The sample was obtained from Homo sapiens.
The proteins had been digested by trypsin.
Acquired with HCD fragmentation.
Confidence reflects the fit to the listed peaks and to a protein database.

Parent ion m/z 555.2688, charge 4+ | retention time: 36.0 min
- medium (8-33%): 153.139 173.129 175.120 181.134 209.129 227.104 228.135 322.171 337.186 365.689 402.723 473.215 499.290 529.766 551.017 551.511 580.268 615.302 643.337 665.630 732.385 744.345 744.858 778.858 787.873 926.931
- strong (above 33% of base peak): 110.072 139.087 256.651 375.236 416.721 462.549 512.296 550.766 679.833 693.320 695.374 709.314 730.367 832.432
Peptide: [Acetyl]-PVQLSEHPEWNESMHSLR, 90%
Modifications: acetylation on the N-terminus
Chemical formula: C96H144N28O31S
Calculated mass: 2217.0273 Da
Precursor mass error: +8.5 ppm
Intensity explained: 49%
Cleavages seen: 7 of 17
Observed mass: 2217.046 Da
Peak labels: 110.072 (immonium H), 175.120 (y1+), 227.104 (internal PE), 228.135 (internal VQ), 256.651 (y4++), 322.171 (y5++), 365.689 (y6++), 375.236 (y3+), 462.549 (y11+++), 512.296 (y4+), 550.766 (parent-H2O++++), 551.017 (parent-H2O++++ M+1), 580.268 (y9++), 643.337 (y5+), 693.320 (y11++), 730.367 (y6+)